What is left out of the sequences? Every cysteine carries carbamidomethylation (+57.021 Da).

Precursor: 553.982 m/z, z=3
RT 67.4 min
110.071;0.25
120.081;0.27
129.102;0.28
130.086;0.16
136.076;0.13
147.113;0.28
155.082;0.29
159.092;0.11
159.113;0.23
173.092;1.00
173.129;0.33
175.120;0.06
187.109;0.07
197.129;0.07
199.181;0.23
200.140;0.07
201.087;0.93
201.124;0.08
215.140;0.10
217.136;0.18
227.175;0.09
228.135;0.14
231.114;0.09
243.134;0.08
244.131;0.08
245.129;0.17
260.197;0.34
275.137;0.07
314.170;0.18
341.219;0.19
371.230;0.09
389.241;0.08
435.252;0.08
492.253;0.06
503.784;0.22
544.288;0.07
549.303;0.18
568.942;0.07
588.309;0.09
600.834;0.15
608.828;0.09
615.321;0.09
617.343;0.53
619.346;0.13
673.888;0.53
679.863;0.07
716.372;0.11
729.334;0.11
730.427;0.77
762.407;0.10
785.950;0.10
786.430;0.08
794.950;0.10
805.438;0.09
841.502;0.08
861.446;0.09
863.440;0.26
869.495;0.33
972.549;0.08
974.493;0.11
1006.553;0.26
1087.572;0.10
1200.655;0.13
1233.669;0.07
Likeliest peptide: AELINIHHLMVELK (prob. 0.99)
Modifications: none | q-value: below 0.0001 | Source protein: Vacuolar protein sorting-associated protein 52 homolog (Vps52, Q8C754) | Residues: 704-717 | Residues whose order the peaks leave open: N5-I6, H8-L9, M10-V11
Peak identities: imm H = 110.071, y1-H2O = 129.102, y1-NH3 = 130.086, y1 = 147.113, a2 = 173.092, LI-CO internal = 199.181, IN-CO internal = 200.140, b2 = 201.087, EL-CO internal = 215.140, LI internal = 227.175, IN internal = 228.135, EL internal = 243.134, y2 = 260.197, b3 = 314.170, LIN internal = 341.219, y3-H2O = 371.230, y3 = 389.241, y7²⁺ = 435.252, y8²⁺ = 503.784, y10-NH3²⁺ = 608.828, y10²⁺ = 617.343, y5 = 619.346, y11²⁺ = 673.888, y12²⁺ = 730.427, y13-H2O²⁺ = 785.950, y13-NH3²⁺ = 786.430, y13²⁺ = 794.950, y7 = 869.495, y8 = 1006.553, y10 = 1233.669

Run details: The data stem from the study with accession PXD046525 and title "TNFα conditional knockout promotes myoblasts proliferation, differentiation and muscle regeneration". The sample is from Mus musculus. Experimental condition: material: primary myoblasts; genotype: floxed control (Tnf flox); time: 2 days differentiation; extract: nuclear protein fraction. The protease here was trypsin. Instrument = Orbitrap Exploris 480; fragmentation = HCD.